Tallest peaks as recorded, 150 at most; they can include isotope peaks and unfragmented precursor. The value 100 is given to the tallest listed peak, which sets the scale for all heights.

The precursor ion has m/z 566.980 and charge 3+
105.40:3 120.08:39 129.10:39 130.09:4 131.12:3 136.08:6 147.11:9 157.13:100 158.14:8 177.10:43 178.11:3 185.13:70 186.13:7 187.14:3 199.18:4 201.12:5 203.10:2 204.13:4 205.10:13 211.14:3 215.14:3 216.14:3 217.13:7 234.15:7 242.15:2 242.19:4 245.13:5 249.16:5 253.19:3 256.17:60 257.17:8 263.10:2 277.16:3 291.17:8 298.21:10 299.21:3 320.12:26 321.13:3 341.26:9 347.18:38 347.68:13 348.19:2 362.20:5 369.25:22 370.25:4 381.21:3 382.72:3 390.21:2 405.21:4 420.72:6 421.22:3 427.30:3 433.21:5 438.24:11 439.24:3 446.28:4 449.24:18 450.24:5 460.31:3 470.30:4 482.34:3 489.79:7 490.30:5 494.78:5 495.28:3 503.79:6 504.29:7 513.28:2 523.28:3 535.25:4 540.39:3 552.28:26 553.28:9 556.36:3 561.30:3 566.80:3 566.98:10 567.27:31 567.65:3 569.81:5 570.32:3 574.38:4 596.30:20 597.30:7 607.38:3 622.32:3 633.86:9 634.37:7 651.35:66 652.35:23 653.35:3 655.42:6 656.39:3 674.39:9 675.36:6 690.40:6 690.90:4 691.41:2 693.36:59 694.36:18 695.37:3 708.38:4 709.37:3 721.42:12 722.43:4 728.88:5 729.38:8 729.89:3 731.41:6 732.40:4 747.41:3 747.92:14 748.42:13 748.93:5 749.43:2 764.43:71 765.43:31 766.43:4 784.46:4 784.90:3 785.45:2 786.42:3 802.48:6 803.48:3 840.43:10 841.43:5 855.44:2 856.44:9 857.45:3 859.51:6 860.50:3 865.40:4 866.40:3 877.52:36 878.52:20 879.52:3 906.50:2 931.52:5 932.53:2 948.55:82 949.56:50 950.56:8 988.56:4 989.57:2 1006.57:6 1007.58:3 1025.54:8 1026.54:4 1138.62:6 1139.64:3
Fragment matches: 147.11 y1 +K, 204.13 y2 +G, 291.17 y3 +S, 362.20 y4 +A, 449.24 y5 +S, 596.30 y6 +F, 693.36 y7 +P, 347.18 y7 2+, 840.43 y8 +F, 420.72 y8 2+, 1025.54 y10 +GK, 513.28 y10 2+, 1138.62 y11 +I, 569.81 y11 2+, 633.86 y12 2+ +K, 690.40 y13 2+ +L, 747.92 y14 2+ +D, 205.10 b2 +GF, 320.12 b3 +D, 433.21 b4 +L, 561.30 b5 +K, 674.39 b6 +I, 731.41 b7 +G, 859.51 b8 +K, 1006.57 b9 +F, 503.79 b9 2+, 129.10 y1-H2O, 130.09 y1-NH3, 988.56 b9-H2O, 494.78 b9-H2O 2+, 177.10 a2, 405.21 a4, 566.98 prec 3+, 427.30 int KIGK, 470.30 int DLKI, 120.08 imm(F), 178.11 a2 13C, 321.13 b3 13C, 347.68 y7 2+ 13C, 348.19 y7 2+ 13C2, 421.22 y8 2+ 13C, 450.24 y5 13C, 495.28 b9-H2O 2+ 13C, 504.29 b9 2+ 13C, 597.30 y6 13C, 634.37 y12 2+ 13C, 690.90 y13 2+ 13C, 691.41 y13 2+ 13C2, 694.36 y7 13C, 695.37 y7 13C2, 748.42 y14 2+ 13C, 748.93 y14 2+ 13C2, 749.43 y14 2+ 13C3, 841.43 y8 13C, 989.57 b9-H2O 13C, 1007.58 b9 13C, 1026.54 y10 13C
Top candidate: GFDLKIGKFPFSASGK, probability 0.99
Modified residues: none
Formula: C81H123N19O21
Calculated monoisotopic mass: 1697.9141 Da
Explained intensity: 36%
Protein match: Dihydrolipoyl dehydrogenase (Celly_0193, F0RGK3)
Protein positions: 368-383
Organism: Cellulophaga lytica
Measured neutral mass: 1697.918 Da
Order not shown by the fragments: G1-F2
Probably mixed in: AIALIVNGFSK [z=2] - 185.13 b2, 234.15 y2, 256.17 b3, 369.25 b4, 381.21 y3, 438.24 y4, 482.34 b5, 552.28 y5, 651.35 y6, 764.43 y7, 877.52 y8, 948.55 y9

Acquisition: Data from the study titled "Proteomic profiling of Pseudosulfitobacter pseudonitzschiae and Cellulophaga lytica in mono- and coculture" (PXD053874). Species listed for the study: Cellulophaga lytica and Pseudosulfitobacter pseudonitzschiae. Cleaved with trypsin. Instrument used: Orbitrap Exploris 480. Fragmentation used: HCD.